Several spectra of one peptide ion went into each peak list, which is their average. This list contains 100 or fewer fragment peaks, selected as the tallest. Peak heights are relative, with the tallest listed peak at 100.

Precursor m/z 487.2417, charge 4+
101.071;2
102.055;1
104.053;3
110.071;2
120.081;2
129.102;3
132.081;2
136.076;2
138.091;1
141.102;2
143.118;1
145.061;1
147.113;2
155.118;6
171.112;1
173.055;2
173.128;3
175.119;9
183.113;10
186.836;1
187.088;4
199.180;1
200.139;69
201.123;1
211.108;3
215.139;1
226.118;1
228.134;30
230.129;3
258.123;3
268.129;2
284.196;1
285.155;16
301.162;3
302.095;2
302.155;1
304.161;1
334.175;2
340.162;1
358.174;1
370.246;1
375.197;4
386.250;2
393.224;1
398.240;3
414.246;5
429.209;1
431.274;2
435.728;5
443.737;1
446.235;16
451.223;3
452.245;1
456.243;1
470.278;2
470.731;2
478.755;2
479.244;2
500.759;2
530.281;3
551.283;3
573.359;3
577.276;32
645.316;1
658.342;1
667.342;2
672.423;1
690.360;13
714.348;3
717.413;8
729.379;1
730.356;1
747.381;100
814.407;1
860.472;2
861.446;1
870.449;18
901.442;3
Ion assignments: y1 at 175.119, y3 at 393.224, y4 at 530.281, y5 at 667.342, y5++ at 334.175, y6 at 814.407, y7 at 901.442, y7++ at 451.223, y8++ at 500.759, y9++ at 551.283, y11++ at 645.316, b3 at 301.162, b4 at 414.246, b7 at 714.348, a4 at 386.250, imm. Q at 101.071, imm. M at 104.053, imm. H at 110.071, imm. F at 120.081
Proposed peptide: RSGLQDGMTVSFHHAFR, 90%
Formula: C84H128N28O24S | Calculated mass: 1944.9377 Da | Matched intensity: 12% | Bonds covered: 12 of 16 | Order not shown by the fragments: R1-G3, Q5-D6, A15-F16

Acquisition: In terms of species, the sample is from Escherichia coli. Fragmentation technique: HCD.